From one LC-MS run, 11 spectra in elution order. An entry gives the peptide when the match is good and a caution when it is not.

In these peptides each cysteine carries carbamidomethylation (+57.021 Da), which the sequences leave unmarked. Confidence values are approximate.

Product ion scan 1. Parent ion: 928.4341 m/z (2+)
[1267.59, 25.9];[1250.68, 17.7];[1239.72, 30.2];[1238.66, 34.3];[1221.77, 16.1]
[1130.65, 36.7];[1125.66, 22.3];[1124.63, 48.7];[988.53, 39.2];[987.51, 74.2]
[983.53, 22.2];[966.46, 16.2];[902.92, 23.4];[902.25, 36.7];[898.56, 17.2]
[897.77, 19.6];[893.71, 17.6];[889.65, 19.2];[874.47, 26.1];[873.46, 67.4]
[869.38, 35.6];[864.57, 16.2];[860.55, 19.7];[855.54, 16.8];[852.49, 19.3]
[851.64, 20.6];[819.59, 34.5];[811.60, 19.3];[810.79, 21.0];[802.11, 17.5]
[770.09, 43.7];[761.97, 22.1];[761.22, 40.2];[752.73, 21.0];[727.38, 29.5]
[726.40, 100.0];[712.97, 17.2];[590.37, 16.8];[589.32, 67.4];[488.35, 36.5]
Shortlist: {"FAVNGENHNFHTANQR": "99%"}
Mods: none
Elemental formula: C79H114N28O25
Calculated mass: 1854.8510 Da
Matched intensity: 66%
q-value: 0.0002
Organism: Homo sapiens
Observed mass: 1854.854 Da
Order taken from the database: F1-A2, G5-E6, A13-R16
Ions assigned: 488.35 [y4] | 589.32 [y5] | 712.97 [y12++] | 726.40 [y6] | 727.38 [y6 iso1] | 770.09 [y13++] | 819.59 [y14++] | 869.38 [b8] | 873.46 [y7] | 874.47 [y7 iso1] | 966.46 [b9-NH3] | 983.53 [b9] | 987.51 [y8] | 988.53 [y8 iso1] | 1124.63 [y9] | 1125.66 [y9 iso1] | 1130.65 [b10] | 1238.66 [y10] | 1239.72 [y10 iso1] | 1267.59 [b11]

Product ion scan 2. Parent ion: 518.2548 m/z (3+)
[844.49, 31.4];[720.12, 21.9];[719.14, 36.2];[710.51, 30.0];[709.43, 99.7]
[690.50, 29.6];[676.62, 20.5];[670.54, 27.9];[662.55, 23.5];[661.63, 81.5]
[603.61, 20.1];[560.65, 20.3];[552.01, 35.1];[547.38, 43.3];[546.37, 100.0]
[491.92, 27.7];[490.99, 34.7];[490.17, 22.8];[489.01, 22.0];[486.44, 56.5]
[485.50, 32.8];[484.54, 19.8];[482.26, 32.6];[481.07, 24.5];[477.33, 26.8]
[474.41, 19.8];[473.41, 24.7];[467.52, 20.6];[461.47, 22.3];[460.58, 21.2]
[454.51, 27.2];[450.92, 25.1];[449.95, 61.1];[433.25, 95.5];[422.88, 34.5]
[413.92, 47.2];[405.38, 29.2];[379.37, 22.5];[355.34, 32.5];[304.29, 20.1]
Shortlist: {"ALGLSTDDAYEELR": "60%"}
Observed mass: 1551.743 Da
Ions assigned: 355.34 [b4] | 413.92 [b9-H2O++] | 422.88 [b9++] | 546.37 [y4] | 547.38 [y4 iso1] | 709.43 [y5] | 710.51 [y5 iso1] | 844.49 [b9]

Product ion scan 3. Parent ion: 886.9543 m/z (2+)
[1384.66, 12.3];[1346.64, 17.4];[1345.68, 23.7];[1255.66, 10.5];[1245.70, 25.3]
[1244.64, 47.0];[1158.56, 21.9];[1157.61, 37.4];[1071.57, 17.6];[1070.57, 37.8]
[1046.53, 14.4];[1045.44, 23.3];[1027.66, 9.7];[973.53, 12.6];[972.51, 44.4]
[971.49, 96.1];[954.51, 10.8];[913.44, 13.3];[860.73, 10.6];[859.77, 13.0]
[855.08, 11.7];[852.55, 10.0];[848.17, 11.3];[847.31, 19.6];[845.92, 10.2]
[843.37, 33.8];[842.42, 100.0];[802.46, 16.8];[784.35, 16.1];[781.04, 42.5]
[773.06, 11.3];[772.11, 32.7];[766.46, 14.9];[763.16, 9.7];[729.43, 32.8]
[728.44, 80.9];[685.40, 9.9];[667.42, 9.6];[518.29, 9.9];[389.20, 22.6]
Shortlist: {"IVSQTSSVENPLENQK": "99%"}
Mods: none
Elemental formula: C74H125N21O29
Calculated mass: 1771.8952 Da
Matched intensity: 81%
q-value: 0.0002
Organism: Homo sapiens
Observed mass: 1771.894 Da
Order taken from the database: I1-V2, S3-Q4, P11-L12, N14-K16
Ions assigned: 389.20 [y3] | 518.29 [y4] | 685.40 [b7-H2O] | 728.44 [y6] | 729.43 [y6 iso1] | 781.04 [y14++] | 784.35 [b8-H2O] | 802.46 [b8] | 842.42 [y7] | 843.37 [y7 iso1] | 913.44 [b9-H2O] | 954.51 [y8-NH3] | 971.49 [y8] | 972.51 [y8 iso1] | 1045.44 [b10] | 1046.53 [b10 iso1] | 1070.57 [y9] | 1071.57 [y9 iso1] | 1157.61 [y10] | 1158.56 [y10 iso1] | 1244.64 [y11] | 1245.70 [y11 iso1] | 1255.66 [b12] | 1345.68 [y12] | 1346.64 [y12 iso1] | 1384.66 [b13]

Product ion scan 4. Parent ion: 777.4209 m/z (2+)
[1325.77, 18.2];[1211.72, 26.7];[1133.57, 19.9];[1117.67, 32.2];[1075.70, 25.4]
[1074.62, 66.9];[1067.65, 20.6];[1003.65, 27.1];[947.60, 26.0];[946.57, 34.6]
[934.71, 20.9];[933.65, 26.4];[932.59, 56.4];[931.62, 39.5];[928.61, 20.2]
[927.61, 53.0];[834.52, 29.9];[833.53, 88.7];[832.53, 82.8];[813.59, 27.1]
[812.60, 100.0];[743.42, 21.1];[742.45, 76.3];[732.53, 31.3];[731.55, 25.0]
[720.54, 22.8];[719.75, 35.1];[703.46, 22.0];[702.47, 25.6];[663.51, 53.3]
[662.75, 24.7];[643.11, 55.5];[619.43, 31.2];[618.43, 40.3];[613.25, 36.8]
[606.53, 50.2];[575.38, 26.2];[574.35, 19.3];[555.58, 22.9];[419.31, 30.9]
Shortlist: {"TQIHFDPEVVQIK": "99%"}
Mods: none
Elemental formula: C71H112N18O21
Calculated mass: 1552.8249 Da
Matched intensity: 33%
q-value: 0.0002
Organism: Homo sapiens
Observed mass: 1552.827 Da
Order taken from the database: T1-I3, P7-V9, V10-K13
Ions assigned: 606.53 [y10++] | 742.45 [b6] | 743.42 [b6 iso1] | 812.60 [y7] | 813.59 [y7 iso1] | 927.61 [y8] | 928.61 [y8 iso1] | 1067.65 [b9] | 1074.62 [y9] | 1075.70 [y9 iso1] | 1211.72 [y10]

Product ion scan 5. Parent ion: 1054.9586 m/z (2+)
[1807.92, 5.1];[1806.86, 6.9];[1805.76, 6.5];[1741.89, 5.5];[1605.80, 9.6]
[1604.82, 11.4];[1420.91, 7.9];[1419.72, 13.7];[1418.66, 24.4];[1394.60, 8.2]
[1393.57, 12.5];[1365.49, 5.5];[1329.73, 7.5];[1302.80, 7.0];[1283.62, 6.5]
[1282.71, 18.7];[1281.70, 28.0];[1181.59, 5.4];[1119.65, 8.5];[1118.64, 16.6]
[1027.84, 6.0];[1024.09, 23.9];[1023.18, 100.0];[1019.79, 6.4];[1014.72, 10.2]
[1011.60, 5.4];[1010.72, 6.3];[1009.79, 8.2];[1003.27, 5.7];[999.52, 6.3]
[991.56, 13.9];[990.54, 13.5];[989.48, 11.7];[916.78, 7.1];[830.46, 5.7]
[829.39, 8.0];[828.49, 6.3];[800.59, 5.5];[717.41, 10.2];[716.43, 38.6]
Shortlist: {"M[Oxidation]EEVWHYECIPSIDER": "99%"}
Mods: oxidation on M1
Elemental formula: C91H133N23O31S2
Calculated mass: 2107.8979 Da
Matched intensity: 50%
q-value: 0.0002
Organism: Homo sapiens
Observed mass: 2107.903 Da
Order taken from the database: M1-V4, P11-D14, E15-R16
Ions assigned: 716.43 [y6] | 717.41 [y6 iso1] | 800.59 [a6] | 828.49 [b6] | 829.39 [y7] | 989.48 [y8] | 991.56 [b7] | 1118.64 [y9] | 1119.65 [y9 iso1] | 1281.70 [y10] | 1282.71 [y10 iso1] | 1393.57 [b10] | 1394.60 [b10 iso1] | 1418.66 [y11] | 1419.72 [y11 iso1] | 1604.82 [y12] | 1605.80 [y12 iso1] | 1805.76 [b14] | 1806.86 [b14 iso1]

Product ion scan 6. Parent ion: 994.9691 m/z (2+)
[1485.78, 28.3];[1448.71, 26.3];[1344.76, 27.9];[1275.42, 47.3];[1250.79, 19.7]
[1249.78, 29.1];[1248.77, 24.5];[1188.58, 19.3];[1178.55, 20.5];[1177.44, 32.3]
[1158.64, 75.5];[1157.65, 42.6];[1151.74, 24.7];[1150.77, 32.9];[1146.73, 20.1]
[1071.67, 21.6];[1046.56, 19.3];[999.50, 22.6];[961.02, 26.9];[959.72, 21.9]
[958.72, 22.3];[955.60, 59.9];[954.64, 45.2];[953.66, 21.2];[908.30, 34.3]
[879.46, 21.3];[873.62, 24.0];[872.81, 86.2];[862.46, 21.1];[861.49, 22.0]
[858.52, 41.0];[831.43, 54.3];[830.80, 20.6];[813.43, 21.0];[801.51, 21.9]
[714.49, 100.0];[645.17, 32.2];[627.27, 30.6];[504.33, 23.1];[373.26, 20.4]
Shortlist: {"[Gln->pyro-Glu]-QM[Oxidation]GVTEWSVNGSPIDTLR": "90%"}
Mods: cyclisation to pyroglutamate on the N-terminus and oxidation on M2
Elemental formula: C85H133N23O30S
Calculated mass: 1987.9309 Da
Matched intensity: 40%
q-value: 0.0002
Organism: Homo sapiens
Observed mass: 1987.924 Da
Order taken from the database: Q1-E6, V9-N10, P13-I14, D15-R18
Ions assigned: 504.33 [y4] | 627.27 [b6-H2O] | 645.17 [b6] | 714.49 [y6] | 801.51 [y7] | 813.43 [b7-H2O] | 831.43 [b7] | 858.52 [y8] | 999.50 [b9-H2O] | 1071.67 [y10] | 1158.64 [y11] | 1188.58 [b11] | 1344.76 [y12] | 1485.78 [b14]

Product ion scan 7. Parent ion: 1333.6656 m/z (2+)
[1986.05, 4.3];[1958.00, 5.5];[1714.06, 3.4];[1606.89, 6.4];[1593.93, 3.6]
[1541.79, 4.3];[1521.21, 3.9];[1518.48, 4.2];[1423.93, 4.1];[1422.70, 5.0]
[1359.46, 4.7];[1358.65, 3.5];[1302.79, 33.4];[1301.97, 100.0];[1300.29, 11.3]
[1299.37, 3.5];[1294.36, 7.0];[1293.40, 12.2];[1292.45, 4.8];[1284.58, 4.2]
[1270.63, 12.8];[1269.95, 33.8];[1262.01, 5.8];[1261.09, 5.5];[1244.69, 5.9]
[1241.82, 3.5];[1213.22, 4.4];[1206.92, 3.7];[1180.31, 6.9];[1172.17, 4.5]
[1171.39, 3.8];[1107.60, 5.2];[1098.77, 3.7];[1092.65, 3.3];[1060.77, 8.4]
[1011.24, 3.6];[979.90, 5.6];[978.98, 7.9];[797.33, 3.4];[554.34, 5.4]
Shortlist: {"AIANLYGPLM[Oxidation]ALNHM[Oxidation]VQQDYFPK": "90%"}
Mods: oxidation on M10 and oxidation on M15
Elemental formula: C121H184N30O34S2
Calculated mass: 2665.3033 Da
Matched intensity: 13%
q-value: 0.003
Organism: Homo sapiens
Observed mass: 2665.317 Da
Order taken from the database: A1-I2, A3-L5, G7-M10, A11-L12, H14-Q17, Q18-D19, Y20-K23
Ions assigned: 554.34 [y4] | 797.33 [y6] | 1011.24 [y17++] | 1060.77 [b10] | 1092.65 [y18++] | 1241.82 [y21++] | 1244.69 [b12] | 1358.65 [b13] | 1422.70 [y11] | 1606.89 [y13]

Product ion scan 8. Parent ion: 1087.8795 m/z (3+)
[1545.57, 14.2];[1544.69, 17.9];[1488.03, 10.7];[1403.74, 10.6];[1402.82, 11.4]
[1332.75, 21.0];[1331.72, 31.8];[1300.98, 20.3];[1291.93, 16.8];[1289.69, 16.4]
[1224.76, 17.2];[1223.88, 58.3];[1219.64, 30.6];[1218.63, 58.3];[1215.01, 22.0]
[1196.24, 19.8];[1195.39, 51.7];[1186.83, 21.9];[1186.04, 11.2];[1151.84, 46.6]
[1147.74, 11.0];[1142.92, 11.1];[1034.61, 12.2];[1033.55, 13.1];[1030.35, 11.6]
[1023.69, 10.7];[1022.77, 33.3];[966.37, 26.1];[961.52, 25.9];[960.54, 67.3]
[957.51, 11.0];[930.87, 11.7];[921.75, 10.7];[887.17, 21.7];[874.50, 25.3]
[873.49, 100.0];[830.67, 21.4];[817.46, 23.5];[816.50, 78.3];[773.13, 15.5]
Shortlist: {"LPPPRPEDMLNAAAALDSALEESGPGSTGELR": "90%"}
Mods: none
Elemental formula: C138H225N39O50S
Calculated mass: 3260.5983 Da
Matched intensity: 75%
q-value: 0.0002
Organism: Homo sapiens
Observed mass: 3260.617 Da
Order taken from the database: L1-M9, L10-A15, L16-D17, S18-L20, P25-G26, S27-E30, L31-R32
Ions assigned: 773.13 [b15++] | 816.50 [y8] | 817.46 [y8 iso1] | 873.49 [y9] | 874.50 [y9 iso1] | 887.17 [b17++] | 921.75 [b18-H2O++ or y19-H2O++] | 930.87 [y19++ or b18++] | 960.54 [y10] | 961.52 [y10 iso1] | 966.37 [b19++ or y20++] | 1022.77 [b20++] | 1033.55 [b9] | 1151.84 [b22++] | 1195.39 [b23++] | 1218.63 [y12] | 1219.64 [y12 iso1] | 1223.88 [b24++] | 1291.93 [b26-H2O++] | 1300.98 [b26++] | 1331.72 [y13 or b12] | 1402.82 [y14 or b13] | 1488.03 [b30++]

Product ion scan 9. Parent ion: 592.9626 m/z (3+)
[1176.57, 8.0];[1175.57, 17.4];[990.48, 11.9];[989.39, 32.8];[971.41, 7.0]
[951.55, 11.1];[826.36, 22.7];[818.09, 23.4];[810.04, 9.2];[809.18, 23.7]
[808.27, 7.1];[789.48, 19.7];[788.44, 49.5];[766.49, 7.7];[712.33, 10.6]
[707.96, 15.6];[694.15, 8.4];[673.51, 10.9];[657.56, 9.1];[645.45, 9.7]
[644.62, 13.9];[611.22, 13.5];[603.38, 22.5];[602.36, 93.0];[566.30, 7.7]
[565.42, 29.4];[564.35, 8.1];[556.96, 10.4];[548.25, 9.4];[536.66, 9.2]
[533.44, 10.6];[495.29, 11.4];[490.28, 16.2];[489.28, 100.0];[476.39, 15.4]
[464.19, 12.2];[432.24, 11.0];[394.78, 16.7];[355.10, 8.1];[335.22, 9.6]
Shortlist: {"AAGYTFTNYWIGWVK": "99%"}
Mods: none
Elemental formula: C88H117N19O21
Calculated mass: 1775.8671 Da
Matched intensity: 76%
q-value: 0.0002
Observed mass: 1775.866 Da
Order taken from the database: G3-Y4, V14-K15
Ions assigned: 394.78 [y6++] | 432.24 [y3] | 464.19 [b5] | 476.39 [y7++] | 489.28 [y4] | 490.28 [y4 iso1] | 495.29 [b9++] | 533.44 [y8++] | 602.36 [y5] | 603.38 [y5 iso1] | 611.22 [b6] | 657.56 [y10++] | 673.51 [b12++] | 707.96 [y11++] | 712.33 [b7] | 766.49 [b13++] | 788.44 [y6] | 808.27 [b8-H2O] | 818.09 [y13++] | 826.36 [b8] | 951.55 [y7] | 971.41 [b9-H2O] | 989.39 [b9] | 990.48 [b9 iso1] | 1175.57 [b10] | 1176.57 [b10 iso1]

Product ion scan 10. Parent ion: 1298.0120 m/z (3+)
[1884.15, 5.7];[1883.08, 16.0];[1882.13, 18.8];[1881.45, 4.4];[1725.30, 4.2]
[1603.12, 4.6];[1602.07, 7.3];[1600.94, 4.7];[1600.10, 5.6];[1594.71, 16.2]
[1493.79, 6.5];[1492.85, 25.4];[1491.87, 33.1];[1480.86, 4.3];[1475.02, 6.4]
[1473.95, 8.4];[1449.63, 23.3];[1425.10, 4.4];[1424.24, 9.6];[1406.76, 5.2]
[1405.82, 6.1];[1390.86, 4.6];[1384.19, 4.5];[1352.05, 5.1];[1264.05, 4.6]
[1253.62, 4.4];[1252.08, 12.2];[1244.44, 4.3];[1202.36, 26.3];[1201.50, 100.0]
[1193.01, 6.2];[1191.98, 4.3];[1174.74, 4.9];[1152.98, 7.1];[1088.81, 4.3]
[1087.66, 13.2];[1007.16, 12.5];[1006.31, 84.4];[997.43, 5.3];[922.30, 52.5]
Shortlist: {"YLM[Oxidation]LPAPMLGSAETPPPVPAPGSPVSGSSPFATQVGVIR": "55%", "YLMLPAPM[Oxidation]LGSAETPPPVPAPGSPVSGSSPFATQVGVIR": "35%"}
Organism: Homo sapiens
Observed mass: 3891.014 Da
Ions assigned for the leading candidate: 922.30 [y19++] | 1006.31 [y21++] | 1087.66 [y10] | 1088.81 [y10 iso1] | 1152.98 [y24++] | 1174.74 [y11] | 1201.50 [y25++] | 1244.44 [b25++] | 1252.08 [y26++] | 1352.05 [y28++] | 1390.86 [b13] | 1405.82 [y14] | 1406.76 [y14 iso1] | 1424.24 [y30++] | 1473.95 [b14-H2O] | 1475.02 [b14-H2O iso1] | 1491.87 [b14] | 1492.85 [b14 iso1] | 1594.71 [y33++] | 1602.07 [y16] | 1603.12 [y16 iso1] | 1725.30 [b35++] | 1882.13 [b18] | 1883.08 [b18 iso1]

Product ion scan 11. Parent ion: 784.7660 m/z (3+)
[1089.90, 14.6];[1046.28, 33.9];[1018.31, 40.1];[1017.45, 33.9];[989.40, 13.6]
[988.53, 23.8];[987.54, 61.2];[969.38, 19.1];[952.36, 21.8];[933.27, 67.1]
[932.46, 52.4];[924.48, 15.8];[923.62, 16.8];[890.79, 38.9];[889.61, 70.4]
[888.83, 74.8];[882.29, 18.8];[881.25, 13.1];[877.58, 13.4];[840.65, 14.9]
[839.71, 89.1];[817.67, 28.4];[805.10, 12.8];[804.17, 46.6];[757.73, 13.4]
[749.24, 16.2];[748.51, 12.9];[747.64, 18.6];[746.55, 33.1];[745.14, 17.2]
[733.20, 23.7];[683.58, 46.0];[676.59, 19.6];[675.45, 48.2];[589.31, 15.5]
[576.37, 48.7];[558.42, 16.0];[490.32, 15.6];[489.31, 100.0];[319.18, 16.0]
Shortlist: {"ALLGSM[Oxidation]PGLMPPGLLAAAVSGLGSR": "60%", "ALLGSMPGLM[Oxidation]PPGLLAAAVSGLGSR": "25%"}
Organism: Homo sapiens
Observed mass: 2351.276 Da
Ions assigned for the leading candidate: 319.18 [y3] | 489.31 [y5] | 490.32 [y5 iso1] | 576.37 [y6] | 589.31 [b6] | 675.45 [y7] | 683.58 [y15++] | 733.20 [b15++] | 746.55 [y8] | 747.64 [y8 iso1] | 749.24 [y16++] | 804.17 [b17++] | 839.71 [b18++] | 888.83 [b19++] | 923.62 [b20-H2O++] | 932.46 [b20++] | 952.36 [b21-H2O++] | 987.54 [b10] | 988.53 [b10 iso1] | 1017.45 [b22++] | 1046.28 [b23++] | 1089.90 [b24++]

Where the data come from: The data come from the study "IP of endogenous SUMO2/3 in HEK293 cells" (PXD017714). Sampled organism(s): Homo sapiens. Sample conditions: strain: HEK293 Flp-In T-REx; material: cells; genotype: tetracycline-inducible BirA*-glucocorticoid receptor (wild type GR); treatment: vehicle (ethanol); time: 2 h; temperature: 37 °C (no heat shock); extract: SUMO2/3 immunoprecipitation. Peptides were produced with trypsin as the protease. Tandem mass spectra were obtained on LTQ Orbitrap Elite by means of CID fragmentation. The fragment scans are low resolution (about ±0.5 m/z).